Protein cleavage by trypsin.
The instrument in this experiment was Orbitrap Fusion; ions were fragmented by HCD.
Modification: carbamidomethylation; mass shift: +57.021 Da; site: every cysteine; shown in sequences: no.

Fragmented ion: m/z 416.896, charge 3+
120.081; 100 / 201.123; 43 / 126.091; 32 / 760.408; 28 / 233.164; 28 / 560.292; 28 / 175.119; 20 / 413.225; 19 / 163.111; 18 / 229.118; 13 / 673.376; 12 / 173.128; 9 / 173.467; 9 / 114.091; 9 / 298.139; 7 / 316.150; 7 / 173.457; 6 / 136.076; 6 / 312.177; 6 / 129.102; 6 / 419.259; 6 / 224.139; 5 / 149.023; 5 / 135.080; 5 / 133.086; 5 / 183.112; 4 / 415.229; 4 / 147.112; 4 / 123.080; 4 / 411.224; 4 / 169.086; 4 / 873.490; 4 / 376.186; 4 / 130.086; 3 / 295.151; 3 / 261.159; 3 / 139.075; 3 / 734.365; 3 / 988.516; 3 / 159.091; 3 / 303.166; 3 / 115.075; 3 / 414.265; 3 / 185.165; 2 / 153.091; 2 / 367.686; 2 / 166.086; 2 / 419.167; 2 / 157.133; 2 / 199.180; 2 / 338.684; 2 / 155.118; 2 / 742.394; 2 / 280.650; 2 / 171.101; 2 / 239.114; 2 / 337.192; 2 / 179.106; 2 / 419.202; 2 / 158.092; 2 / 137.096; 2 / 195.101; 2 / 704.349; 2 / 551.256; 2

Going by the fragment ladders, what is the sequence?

The precursor at m/z 416.896 with charge 3+ has a neutral mass of 1247.666 Da.

y series, read from the C-terminus, beginning at water plus a proton (19.018):
y1 175.119: +156.101 = R
y2 312.177: +137.058 = H
y3 413.225: +101.048 = T
y4 560.292: +147.067 = F
y5 673.376: +113.084 = L/I
y6 760.408: +87.032 = S
y7 873.490: +113.082 = L/I
y8 988.516: +115.026 = D
How far from the last y ion to MH+? 260.16 = a gap consistent with F + L/I

In the b series, reading runs from the N-terminus and begins at a proton (1.007):
b2 261.159: +260.152 = a gap consistent with F + L/I
b3 376.186: +115.027 = D

These steps get as far as <gap 260.152>DLSLFTHR, leaving the gaps open. L = Leu or Ile.

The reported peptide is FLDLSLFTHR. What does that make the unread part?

260.152: FL, 260.152 by calculation
Peptide mass: 1247.666 Da (calculated).

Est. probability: 99%
Interpreted peaks: 120.081 (immonium F) | 158.092 (y(1)-NH3) | 173.128 (internal-LS-CO) | 175.119 (y(1)) | 183.112 (internal-LS-H2O) | 201.123 (internal-LS) | 229.118 (internal-LD) | 233.164 (a(2)) | 239.114 (internal-TH) | 261.159 (b(2)) | 280.650 (y(4)^2+) | 295.151 (y(2)-NH3) | 298.139 (internal-DLS-H2O) | 312.177 (y(2)) | 316.150 (internal-DLS) | 337.192 (y(5)^2+) | 376.186 (b(3)) | 411.224 (precursor-NH3^3+) | 413.225 (y(3)) | 560.292 (y(4)) | 673.376 (y(5)) | 742.394 (y(6)-H2O) | 760.408 (y(6)) | 873.490 (y(7)) | 988.516 (y(8))